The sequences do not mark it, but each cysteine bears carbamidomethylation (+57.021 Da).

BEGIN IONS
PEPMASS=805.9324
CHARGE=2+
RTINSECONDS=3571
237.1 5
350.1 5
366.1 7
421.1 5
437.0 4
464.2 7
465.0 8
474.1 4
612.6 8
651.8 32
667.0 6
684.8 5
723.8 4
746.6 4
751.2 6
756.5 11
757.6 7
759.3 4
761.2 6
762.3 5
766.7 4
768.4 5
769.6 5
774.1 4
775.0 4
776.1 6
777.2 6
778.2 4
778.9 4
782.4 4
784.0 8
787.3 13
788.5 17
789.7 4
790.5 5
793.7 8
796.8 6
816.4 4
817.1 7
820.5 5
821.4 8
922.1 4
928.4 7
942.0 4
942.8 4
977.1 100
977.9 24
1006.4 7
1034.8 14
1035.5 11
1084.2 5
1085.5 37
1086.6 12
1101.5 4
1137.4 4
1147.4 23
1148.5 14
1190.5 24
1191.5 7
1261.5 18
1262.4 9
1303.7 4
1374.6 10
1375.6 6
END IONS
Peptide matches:
1. VHINPNSLFDVQ[+0.9840]VK | 55%
Observed mass: 1609.850 Da
Labelled peaks: 237.1: b2+, 350.1: b3+, 464.2: b4+, 474.1: y4+, 756.5: y13++, 796.8: parent-H2O++, 1137.4: b10+, 1147.4: y10+, 1148.5: y10+ iso1, 1261.5: y11+, 1262.4: y11+ iso1, 1374.6: y12+, 1375.6: y12+ iso1

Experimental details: Digestion was done with trypsin. Precursor fragmentation: CID. Fragments were measured at unit resolution, so match them within 0.5 m/z.